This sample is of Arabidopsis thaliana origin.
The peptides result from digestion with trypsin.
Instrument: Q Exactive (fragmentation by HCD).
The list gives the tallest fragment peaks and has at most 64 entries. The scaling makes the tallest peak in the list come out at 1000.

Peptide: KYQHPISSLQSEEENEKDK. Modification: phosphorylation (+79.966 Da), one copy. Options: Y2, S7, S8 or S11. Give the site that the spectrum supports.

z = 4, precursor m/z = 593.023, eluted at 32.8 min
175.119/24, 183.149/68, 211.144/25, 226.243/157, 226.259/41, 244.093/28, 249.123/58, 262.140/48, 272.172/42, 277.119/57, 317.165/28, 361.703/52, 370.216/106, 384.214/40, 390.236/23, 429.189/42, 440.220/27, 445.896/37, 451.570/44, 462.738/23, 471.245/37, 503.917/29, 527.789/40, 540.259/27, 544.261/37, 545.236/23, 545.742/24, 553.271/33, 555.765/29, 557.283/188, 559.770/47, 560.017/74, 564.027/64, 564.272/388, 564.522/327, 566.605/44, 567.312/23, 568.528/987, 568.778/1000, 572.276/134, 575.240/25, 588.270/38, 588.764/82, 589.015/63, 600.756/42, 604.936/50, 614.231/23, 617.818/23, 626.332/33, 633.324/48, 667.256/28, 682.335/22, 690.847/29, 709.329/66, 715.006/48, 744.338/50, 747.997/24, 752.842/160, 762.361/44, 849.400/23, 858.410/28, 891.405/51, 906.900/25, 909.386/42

The site is S11, that is, KYQHPISSLQS[Phospho]EEENEKDK. Ion evidence (b8^2 at 471.245 and b9^2 at 527.789) fits S11, not S8. Localization to S11 is in line with b8^2 at 471.245 and b9^2 at 527.789; localization to S7 is not. Looking at b6^2 at 384.214, b4 at 557.283 and y15^3 at 604.936, the match is with S11, not with Y2.

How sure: secure, 99%
Peak annotations:
262.140,y2
317.165,y5^2
384.214,b6^2
390.236,y3
429.189,int YQH
462.738,b8-NH3^2
471.245,b8^2
527.789,b9^2
540.259,b4-NH3
545.236,y9-H3PO4^2
545.742,y9-H3PO4^2 iso1
557.283,b4
568.528,p-H3PO4^4
568.778,p-H3PO4^4 iso1
588.764,p-NH3^4
589.015,p-NH3^4 iso1
604.936,y15^3
626.332,b11-H3PO4^2
633.324,y5
690.847,b12-H3PO4^2
709.329,y12-H3PO4^2
752.842,y13-H3PO4^2
762.361,y6
891.405,y7
906.900,y15^2